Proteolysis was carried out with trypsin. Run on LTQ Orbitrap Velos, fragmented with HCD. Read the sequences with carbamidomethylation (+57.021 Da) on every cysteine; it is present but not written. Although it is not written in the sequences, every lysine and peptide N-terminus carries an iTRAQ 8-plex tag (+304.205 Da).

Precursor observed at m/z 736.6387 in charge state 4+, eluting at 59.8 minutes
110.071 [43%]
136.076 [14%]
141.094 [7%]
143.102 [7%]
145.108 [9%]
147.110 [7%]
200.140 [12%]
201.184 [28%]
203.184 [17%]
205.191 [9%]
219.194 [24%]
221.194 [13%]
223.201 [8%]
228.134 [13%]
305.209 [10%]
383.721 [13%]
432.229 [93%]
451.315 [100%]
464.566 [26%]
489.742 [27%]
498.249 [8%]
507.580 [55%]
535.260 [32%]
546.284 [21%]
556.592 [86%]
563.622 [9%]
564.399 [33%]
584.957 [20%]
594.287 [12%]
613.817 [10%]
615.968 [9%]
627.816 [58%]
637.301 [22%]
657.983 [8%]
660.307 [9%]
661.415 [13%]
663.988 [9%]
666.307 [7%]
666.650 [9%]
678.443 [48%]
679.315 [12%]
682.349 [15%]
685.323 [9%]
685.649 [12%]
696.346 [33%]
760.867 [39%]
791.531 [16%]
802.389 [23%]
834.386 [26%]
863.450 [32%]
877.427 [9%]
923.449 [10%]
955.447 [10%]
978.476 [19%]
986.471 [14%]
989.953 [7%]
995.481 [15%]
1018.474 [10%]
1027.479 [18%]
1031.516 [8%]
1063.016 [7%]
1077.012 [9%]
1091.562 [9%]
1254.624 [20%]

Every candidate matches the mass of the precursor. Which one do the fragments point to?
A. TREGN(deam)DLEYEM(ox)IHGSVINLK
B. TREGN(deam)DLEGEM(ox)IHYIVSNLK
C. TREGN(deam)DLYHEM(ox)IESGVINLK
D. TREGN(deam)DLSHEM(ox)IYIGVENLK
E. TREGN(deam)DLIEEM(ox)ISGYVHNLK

Candidate C: TREGN(deam)DLYHEM(ox)IESGVINLK.

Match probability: 98%
Labelled peaks: 110.071: H immonium, 136.076: Y immonium, 200.140: int. IN-CO, 228.134: int. IN, 305.209: whole tag, 432.229: b5++, 451.315: y1, 464.566: b9+++, 489.742: b6++, 507.580: b10+++, 546.284: b7++, 556.592: b11+++, 564.399: y2, 594.287: b12+++, 627.816: b8++, 637.301: b13+++, 661.415: y3-NH3, 666.307: b14+++, 666.650: b14+++ iso1, 678.443: y3, 685.323: b15+++, 685.649: b15+++ iso1, 696.346: b9++, 760.867: b10++, 791.531: y4, 834.386: b11++, 863.450: b5, 955.447: b13++, 978.476: b6, 989.953: b14-H2O++, 1018.474: b15-H2O++, 1027.479: b15++, 1077.012: b16++, 1091.562: b7, 1254.624: b8